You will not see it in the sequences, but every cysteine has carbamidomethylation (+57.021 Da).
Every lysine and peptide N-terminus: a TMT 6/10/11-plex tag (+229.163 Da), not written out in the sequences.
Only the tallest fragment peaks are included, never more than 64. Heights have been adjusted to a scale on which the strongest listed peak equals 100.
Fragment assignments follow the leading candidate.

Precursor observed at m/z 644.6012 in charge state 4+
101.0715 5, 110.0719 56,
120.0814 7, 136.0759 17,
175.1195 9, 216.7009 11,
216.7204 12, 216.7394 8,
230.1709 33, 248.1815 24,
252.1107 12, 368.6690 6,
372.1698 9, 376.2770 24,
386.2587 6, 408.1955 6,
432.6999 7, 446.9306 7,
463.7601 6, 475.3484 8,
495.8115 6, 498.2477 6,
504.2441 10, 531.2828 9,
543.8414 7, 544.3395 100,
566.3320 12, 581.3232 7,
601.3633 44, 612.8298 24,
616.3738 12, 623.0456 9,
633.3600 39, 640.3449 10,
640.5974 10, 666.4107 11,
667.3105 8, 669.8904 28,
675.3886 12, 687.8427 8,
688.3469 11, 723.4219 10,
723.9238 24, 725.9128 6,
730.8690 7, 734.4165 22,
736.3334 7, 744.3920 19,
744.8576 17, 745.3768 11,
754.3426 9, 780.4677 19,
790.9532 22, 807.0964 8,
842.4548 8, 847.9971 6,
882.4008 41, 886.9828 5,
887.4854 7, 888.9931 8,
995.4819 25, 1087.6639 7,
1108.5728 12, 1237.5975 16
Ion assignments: 376.2770 -> y_1 +K | 633.3600 -> y_3 +PC | 495.8115 -> y_4++ +K | 1087.6639 -> y_5 +P | 544.3395 -> y_5++ | 601.3633 -> y_6++ +N | 669.8904 -> y_7++ +H | 446.9306 -> y_7+++ | 734.4165 -> y_8++ +E | 790.9532 -> y_9++ +L | 504.2441 -> b_2 +NC | 667.3105 -> b_3 +Y | 754.3426 -> b_4 +S | 882.4008 -> b_5 +Q | 995.4819 -> b_6 +L | 1108.5728 -> b_7 +L | 1237.5975 -> b_8 +E | 687.8427 -> b_9++ +H | 744.8576 -> b_10++ +N | 736.3334 -> b_4-H2O | 640.3449 -> p-NH3++++ | 252.1107 -> int. HN | 666.4107 -> int. NPKP | 101.0715 -> imm Q | 110.0719 -> imm H | 136.0759 -> imm Y | 230.1709 -> tag ion | 640.5974 -> p-NH3++++ M+1 | 688.3469 -> b_9++ M+1
Ranking:
#1 NCYSQLLEHNPKPCK 99%
Calculated monoisotopic mass: 2574.3655 Da
Backbone bonds with an ion: 12 of 14
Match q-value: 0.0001
Order not fixed by the main ion series: N1-C2, P13-C14

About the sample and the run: Sample source (organism): Rattus norvegicus. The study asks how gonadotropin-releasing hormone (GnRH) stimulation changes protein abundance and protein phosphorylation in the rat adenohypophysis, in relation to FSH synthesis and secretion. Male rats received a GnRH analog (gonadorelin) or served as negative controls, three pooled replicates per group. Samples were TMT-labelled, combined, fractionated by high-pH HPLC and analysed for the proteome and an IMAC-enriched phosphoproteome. Enzymatic digestion was performed using trypsin. Instrument and fragmentation method: Q Exactive HF, HCD.